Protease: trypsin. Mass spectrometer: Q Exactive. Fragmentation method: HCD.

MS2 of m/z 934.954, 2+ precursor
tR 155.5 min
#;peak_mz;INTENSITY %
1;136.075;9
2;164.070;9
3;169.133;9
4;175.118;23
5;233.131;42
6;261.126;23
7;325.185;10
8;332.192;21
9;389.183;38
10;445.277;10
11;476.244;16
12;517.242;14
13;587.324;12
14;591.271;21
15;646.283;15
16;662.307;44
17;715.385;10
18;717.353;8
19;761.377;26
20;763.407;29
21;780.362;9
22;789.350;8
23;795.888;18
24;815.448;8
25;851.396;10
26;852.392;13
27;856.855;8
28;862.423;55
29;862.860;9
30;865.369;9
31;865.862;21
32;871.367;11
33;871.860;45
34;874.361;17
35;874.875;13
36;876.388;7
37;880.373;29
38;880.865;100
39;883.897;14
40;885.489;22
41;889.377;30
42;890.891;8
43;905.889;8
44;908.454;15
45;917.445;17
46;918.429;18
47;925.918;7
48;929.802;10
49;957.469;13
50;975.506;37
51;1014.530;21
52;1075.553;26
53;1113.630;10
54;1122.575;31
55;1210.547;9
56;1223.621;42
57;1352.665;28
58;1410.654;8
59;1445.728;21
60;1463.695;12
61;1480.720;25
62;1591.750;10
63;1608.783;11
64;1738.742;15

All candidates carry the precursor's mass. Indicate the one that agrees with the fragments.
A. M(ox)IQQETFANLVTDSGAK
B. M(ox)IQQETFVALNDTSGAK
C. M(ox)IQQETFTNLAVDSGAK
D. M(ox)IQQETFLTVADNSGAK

The answer is M(ox)IQQETFLTVADNSGAK, option D.

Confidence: very strong, 99%
Peak identities: y9 (862.423); y7 (662.307); y12 (1223.621); a2 (233.131); b3 (389.183); y10 (975.506); y11 (1122.575); y13 (1352.665); y8 (761.377); y14 (1480.720); b2 (261.126); y6 (591.271); y15-H2O++ (795.888); y5 (476.244); b5 (646.283); b4 (517.242); y14-NH3 (1463.695); y15 (1608.783); y15-NH3 (1591.750); b3-CH4SO (325.185); b7-H2O (876.388)